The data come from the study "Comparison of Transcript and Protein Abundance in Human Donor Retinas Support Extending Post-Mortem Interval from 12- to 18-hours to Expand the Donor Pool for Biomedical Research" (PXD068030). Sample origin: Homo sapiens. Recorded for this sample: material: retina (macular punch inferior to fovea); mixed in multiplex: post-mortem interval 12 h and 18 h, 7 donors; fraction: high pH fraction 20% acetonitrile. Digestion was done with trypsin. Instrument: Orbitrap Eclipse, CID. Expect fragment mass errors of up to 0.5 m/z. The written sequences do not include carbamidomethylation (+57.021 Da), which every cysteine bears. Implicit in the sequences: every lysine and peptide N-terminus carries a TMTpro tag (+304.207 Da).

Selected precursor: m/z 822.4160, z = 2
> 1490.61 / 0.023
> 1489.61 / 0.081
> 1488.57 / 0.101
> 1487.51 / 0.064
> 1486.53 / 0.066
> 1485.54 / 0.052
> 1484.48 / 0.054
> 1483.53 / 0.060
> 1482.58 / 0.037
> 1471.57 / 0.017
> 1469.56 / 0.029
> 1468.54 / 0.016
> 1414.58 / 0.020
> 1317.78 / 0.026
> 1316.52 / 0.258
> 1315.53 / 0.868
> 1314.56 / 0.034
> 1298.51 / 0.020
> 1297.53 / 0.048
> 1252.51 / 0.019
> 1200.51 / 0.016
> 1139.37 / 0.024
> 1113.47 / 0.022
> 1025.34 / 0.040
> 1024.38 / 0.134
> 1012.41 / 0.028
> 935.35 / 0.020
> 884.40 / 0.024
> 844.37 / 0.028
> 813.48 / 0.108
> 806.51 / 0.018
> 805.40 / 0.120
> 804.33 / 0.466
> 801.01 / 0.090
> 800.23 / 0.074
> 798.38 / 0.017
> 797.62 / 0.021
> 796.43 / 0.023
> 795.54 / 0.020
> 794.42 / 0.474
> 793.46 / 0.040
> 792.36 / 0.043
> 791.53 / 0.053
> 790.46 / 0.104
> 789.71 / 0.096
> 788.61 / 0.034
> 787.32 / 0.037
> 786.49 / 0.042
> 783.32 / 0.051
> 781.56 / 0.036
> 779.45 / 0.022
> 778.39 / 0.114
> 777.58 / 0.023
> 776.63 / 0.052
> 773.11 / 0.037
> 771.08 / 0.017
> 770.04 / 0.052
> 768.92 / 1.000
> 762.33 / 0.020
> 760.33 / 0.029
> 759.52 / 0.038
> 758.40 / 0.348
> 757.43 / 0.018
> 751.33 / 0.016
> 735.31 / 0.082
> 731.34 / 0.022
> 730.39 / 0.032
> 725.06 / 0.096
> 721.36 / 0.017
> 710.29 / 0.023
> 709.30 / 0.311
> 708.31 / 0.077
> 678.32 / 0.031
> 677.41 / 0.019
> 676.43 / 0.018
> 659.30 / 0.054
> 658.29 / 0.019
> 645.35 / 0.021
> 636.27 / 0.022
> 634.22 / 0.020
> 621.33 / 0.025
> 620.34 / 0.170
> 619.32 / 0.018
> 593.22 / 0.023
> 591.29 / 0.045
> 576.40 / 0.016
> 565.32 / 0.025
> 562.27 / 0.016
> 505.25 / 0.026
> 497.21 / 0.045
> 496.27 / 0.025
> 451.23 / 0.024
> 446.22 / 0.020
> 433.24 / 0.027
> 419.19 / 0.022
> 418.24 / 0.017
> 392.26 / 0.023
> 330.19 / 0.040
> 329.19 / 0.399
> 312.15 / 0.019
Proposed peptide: SLDYTQTSDPGR, 99%
Error: +3.1 ppm; Backbone bonds with an ion: 9 of 11; Organism: Homo sapiens; Neutral mass: 1642.817 Da; Residues whose order the peaks leave open: S8-D9, P10-G11
Peak labels: 329.19 = y3+, 1024.38 = y9+, 1139.37 = y10+, 392.26 = b1+, 505.25 = b2+, 620.34 = b3+, 783.32 = b4+, 884.40 = b5+, 1012.41 = b6+, 1113.47 = b7+, 1315.53 = b9+, 1469.56 = b11+, 844.37 = y8-NH3+, 1297.53 = b9-H2O+, 813.48 = prec-H2O++, 621.33 = b3+ isotope, 1025.34 = y9+ isotope, 1316.52 = b9+ isotope